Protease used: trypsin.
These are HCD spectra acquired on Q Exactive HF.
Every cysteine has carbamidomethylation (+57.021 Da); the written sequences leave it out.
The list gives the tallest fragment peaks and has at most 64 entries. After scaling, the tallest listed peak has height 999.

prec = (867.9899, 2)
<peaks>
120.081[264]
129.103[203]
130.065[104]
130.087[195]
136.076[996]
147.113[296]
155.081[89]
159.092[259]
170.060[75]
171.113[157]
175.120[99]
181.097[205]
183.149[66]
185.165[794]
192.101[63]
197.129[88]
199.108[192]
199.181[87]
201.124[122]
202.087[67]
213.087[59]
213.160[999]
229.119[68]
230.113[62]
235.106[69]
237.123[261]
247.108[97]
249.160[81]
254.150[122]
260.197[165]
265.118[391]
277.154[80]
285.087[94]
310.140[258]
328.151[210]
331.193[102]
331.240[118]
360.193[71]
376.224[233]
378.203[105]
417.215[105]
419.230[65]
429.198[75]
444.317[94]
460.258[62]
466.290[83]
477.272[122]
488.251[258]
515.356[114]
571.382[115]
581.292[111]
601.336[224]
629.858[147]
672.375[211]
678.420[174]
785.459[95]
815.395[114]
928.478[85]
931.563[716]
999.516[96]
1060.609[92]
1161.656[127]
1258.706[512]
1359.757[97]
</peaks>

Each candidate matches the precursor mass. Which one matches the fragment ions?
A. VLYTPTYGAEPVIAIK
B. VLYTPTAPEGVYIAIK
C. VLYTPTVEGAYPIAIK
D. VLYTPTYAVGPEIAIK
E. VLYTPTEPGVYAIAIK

E, which is VLYTPTEPGVYAIAIK. Ion matches (b and y): 12 for A, 12 for B, 12 for C, 12 for D and 15 for E.

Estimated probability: 99%
Matched peaks:
- y1-H2O, 129.103
- y1-NH3, 130.087
- immonium Y, 136.076
- y1, 147.113
- internal-PG, 155.081
- internal-TP-CO, 171.113
- internal-TP-H2O, 181.097
- a2, 185.165
- internal-TP, 199.108
- b2, 213.160
- internal-YT-CO, 237.123
- internal-YT-H2O, 247.108
- internal-LY-CO, 249.160
- internal-PGV, 254.150
- y2, 260.197
- internal-YT, 265.118
- internal-LY, 277.154
- internal-PTE-H2O, 310.140
- internal-PTE, 328.151
- internal-LYT-H2O, 360.193
- b3, 376.224
- internal-LYT, 378.203
- internal-PGVY, 417.215
- internal-YAIA, 419.230
- internal-TPTE, 429.198
- y4, 444.317
- y9++, 466.290
- b4, 477.272
- internal-PGVYA, 488.251
- y5, 515.356
- internal-PTEPGV, 581.292
- internal-PGVYAI, 601.336
- y12++, 629.858
- y6, 678.420
- y9, 931.563
- y10, 1060.609
- y11, 1161.656
- y12, 1258.706
- y13, 1359.757